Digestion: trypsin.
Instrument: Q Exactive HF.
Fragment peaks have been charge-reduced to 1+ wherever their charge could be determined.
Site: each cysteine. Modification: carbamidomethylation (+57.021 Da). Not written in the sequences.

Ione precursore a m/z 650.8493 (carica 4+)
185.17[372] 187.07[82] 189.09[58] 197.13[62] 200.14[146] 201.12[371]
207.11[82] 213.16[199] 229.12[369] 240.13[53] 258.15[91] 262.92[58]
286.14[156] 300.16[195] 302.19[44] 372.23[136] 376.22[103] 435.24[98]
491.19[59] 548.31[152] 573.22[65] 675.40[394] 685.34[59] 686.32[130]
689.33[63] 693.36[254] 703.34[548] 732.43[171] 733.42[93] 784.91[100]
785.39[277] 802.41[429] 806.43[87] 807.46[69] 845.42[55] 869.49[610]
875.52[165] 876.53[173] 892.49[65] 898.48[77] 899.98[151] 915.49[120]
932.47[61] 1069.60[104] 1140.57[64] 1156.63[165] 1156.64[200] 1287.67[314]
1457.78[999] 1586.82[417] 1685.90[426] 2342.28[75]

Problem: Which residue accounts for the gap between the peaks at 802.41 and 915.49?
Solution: The two peaks differ by 113.08; this matches leucine or isoleucine (L/I), residue mass 113.08.

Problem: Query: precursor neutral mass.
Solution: Using (m/z − 1.00728) × 4, the mass is 2599.368 Da.

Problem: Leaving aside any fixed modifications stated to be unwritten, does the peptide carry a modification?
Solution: No, none.

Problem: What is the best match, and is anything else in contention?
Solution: VINDNFVIVEGLMSTVHAITATQK (very high, 99%)

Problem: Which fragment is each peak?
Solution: 185.17 is a2, 187.07 is int. EG, 189.09 is int. ST, 201.12 is int. TV, 213.16 is b2, 229.12 is int. VE, 258.15 is y2-NH3, 286.14 is int. VEG, 300.16 is int. EGL, 376.22 is y3, 435.24 is y8++, 548.31 is y5, 685.34 is b6-H2O, 686.32 is b6-NH3, 703.34 is b6, 732.43 is y7, 784.91 is y15-H2O++, 785.39 is b7-NH3, 802.41 is b7, 869.49 is y8, 898.48 is b8-NH3, 899.98 is y17++, 915.49 is b8, 1069.60 is y10, 1156.63 is y11, 1287.67 is y12, 1457.78 is y14, 1586.82 is y15, 1685.90 is y16

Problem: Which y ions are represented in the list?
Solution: y3, y5, y7, y8, y10, y11, y12, y14, y15, y16 and y17.

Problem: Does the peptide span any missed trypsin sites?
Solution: No missed sites.

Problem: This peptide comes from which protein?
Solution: Glyceraldehyde-3-phosphate dehydrogenase (gapdh, Q5XJ10), residues 161 to 184.